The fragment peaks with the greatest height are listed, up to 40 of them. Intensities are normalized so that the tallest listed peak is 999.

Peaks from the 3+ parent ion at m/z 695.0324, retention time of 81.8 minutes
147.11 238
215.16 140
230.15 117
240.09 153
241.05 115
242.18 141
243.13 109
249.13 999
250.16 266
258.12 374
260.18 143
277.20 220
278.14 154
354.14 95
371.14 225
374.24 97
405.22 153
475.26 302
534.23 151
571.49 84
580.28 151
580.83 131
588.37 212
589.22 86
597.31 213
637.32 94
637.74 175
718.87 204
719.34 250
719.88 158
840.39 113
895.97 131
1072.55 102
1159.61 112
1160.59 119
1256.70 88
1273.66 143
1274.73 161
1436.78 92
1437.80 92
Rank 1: YLQEIYNSNNQKITNLK
Confidence in the match: 99%
Modified residues: none; Theoretical neutral mass: 2082.0746 Da; Error: +0.4 ppm; Share of listed intensity explained: 57%; Cleavages seen: 12 of 16; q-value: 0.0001; Source protein: Fibrinogen gamma chain (Fgg, Q8VCM7); Location: 134-150; Measured neutral mass: 2082.075 Da; Stretches of unproven order: Y1-L2, N9-K12
Fragment annotation: y1 (147.11), y2 (260.18), y3 (374.24), y4 (475.26), y5 (588.37), y9 (1072.55), y10 (1159.61), y10^2+ (580.28), y11 (1273.66), y11^2+ (637.74), y12 (1436.78), y12^2+ (719.34), y14^2+ (840.39), b2 (277.20), b3 (405.22), b4 (534.23), y2-H2O (242.18), y10-H2O^2+ (571.49), a2 (249.13), y5 iso1 (589.22), y12 iso1 (1437.80)

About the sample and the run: Species: Mus musculus. For digestion, trypsin was used. Expect fragment mass errors of up to 0.5 m/z.